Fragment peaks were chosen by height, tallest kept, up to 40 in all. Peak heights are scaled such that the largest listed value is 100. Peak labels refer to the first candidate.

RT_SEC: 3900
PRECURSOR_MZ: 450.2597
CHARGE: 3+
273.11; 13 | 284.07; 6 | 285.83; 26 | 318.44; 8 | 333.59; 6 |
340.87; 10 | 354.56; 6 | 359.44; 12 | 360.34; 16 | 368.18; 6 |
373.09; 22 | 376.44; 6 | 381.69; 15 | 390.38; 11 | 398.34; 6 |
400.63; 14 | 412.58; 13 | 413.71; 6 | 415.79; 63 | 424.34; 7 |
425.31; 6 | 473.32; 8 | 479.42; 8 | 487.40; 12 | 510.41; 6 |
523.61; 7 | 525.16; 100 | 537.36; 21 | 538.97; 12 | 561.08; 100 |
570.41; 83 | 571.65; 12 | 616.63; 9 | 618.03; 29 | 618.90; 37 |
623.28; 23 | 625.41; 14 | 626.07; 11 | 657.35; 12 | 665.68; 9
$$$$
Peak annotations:
ion	m/z
a2	273.11
b2-NH3	284.07
y5 2+	285.83
y3	360.34
b6 2+	390.38
y7 2+	398.34
y10 3+	412.58
y4	473.32
y9 2+	525.16
y5	570.41
y10 2+	618.03
Hits:
* NWRPPQPIKGR	0.99
Elemental formula: C61H97N21O14
Monoisotopic mass: 1347.7524 Da
Precursor mass error: +3.6 ppm
Matched intensity: 40%
Cleavages seen: 6 of 10
From protein: Carbonic anhydrase 3 (CA3, Q3SZX4)
Location: 243-253
Organism: Bos taurus
Residues whose order the peaks leave open: R3-P4, P5-Q6, K9-R11

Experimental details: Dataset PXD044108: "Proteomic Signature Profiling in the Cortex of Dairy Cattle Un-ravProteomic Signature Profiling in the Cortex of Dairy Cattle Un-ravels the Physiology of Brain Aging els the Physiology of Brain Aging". organism=Bos taurus. Recorded for this sample: material: brain cortex; health: healthy; treatment: adult (7-12 years). For digestion, trypsin was used. Mass spectrometer: LTQ Orbitrap. Fragmentation method: CID. Fragment m/z values are accurate only to about 0.5.